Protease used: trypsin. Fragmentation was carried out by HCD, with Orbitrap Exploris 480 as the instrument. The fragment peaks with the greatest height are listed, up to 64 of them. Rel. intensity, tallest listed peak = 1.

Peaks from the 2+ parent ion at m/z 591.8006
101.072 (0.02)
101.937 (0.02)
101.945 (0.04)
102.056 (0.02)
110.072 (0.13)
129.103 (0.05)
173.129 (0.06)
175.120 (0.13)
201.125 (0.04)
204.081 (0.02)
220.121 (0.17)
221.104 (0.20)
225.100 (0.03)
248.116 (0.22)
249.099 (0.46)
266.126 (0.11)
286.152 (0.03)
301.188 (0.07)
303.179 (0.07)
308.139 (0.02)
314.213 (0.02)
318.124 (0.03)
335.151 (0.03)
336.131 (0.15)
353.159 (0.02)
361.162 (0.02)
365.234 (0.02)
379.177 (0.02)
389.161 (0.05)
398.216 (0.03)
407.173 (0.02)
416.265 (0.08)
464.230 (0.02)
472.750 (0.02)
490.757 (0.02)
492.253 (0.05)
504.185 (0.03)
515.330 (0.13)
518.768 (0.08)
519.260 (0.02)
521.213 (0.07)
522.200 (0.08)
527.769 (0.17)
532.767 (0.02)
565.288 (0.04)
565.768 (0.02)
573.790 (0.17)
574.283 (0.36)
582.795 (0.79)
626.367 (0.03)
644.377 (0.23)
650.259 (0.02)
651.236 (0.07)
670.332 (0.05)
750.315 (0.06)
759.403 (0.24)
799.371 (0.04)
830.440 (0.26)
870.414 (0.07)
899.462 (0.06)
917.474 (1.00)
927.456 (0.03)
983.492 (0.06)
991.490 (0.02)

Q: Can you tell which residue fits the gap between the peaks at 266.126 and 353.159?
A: Observed 87.033, residue mass 87.032, matched to serine (S).

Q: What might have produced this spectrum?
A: QHSADEVLQR (secure)

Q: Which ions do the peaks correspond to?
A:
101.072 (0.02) a1
101.937 (0.02) ?
101.945 (0.04) ?
102.056 (0.02) immonium E
110.072 (0.13) immonium H
129.103 (0.05) ?
173.129 (0.06) ?
175.120 (0.13) y1
201.125 (0.04) ?
204.081 (0.02) ?
220.121 (0.17) ?
221.104 (0.20) ?
225.100 (0.03) internal HS
248.116 (0.22) b2-H2O
249.099 (0.46) b2-NH3
266.126 (0.11) b2
286.152 (0.03) y2-NH3
301.188 (0.07) ?
303.179 (0.07) y2
308.139 (0.02) ?
314.213 (0.02) ?
318.124 (0.03) ?
335.151 (0.03) b3-H2O
336.131 (0.15) b3-NH3
353.159 (0.02) b3
361.162 (0.02) ?
365.234 (0.02) ?
379.177 (0.02) ?
389.161 (0.05) ?
398.216 (0.03) ?
407.173 (0.02) b4-NH3
416.265 (0.08) y3
464.230 (0.02) ?
472.750 (0.02) ?
490.757 (0.02) ?
492.253 (0.05) ?
504.185 (0.03) ?
515.330 (0.13) y4
518.768 (0.08) y9-H2O++
519.260 (0.02) y9-NH3++
521.213 (0.07) b5-H2O
522.200 (0.08) b5-NH3
527.769 (0.17) y9++
532.767 (0.02) ?
565.288 (0.04) ?
565.768 (0.02) ?
573.790 (0.17) ?
574.283 (0.36) ?
582.795 (0.79) parent-H2O++
626.367 (0.03) y5-H2O
644.377 (0.23) y5
650.259 (0.02) b6-H2O
651.236 (0.07) b6-NH3
670.332 (0.05) ?
750.315 (0.06) b7-NH3
759.403 (0.24) y6
799.371 (0.04) ?
830.440 (0.26) y7
870.414 (0.07) ?
899.462 (0.06) y8-H2O
917.474 (1.00) y8
927.456 (0.03) ?
983.492 (0.06) ?
991.490 (0.02) ?

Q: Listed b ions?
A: b2 and b3.

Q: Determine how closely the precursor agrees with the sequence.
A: The m/z should be 591.7967 in theory, so the error is +6.5 ppm.

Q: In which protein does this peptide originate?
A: Acriflavine resistance protein B (C3Y92_04840, A0A4P6HJH1, Solidesulfovibrio carbinolicus), residues 625 to 634.